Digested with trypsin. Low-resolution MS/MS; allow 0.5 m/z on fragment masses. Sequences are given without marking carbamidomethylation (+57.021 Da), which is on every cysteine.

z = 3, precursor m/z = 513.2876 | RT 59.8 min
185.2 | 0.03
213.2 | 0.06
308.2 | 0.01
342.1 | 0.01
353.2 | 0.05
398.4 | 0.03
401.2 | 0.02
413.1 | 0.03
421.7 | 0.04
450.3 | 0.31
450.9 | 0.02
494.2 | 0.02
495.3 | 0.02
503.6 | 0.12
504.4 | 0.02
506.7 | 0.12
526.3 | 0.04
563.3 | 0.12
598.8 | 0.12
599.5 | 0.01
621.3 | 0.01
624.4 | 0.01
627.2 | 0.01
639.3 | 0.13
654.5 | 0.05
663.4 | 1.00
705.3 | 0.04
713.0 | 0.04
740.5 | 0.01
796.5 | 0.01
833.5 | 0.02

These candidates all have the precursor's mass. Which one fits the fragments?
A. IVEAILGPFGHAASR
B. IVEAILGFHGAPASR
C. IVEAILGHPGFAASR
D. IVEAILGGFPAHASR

C
A count of matched b and y ions gives 12 for A, 12 for B, 16 for C and 12 for D.

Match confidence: 0.99
Fragment ions: 663.4 y13++, 450.3 y9++, 639.3 b6, 506.7 y10++, 598.8 y12++, 563.3 y11++, 213.2 b2, 654.5 y13-H2O++, 353.2 y7++, 713.0 y14++, 705.3 y7, 421.7 y8++, 526.3 b5, 185.2 a2, 833.5 b8, 342.1 b3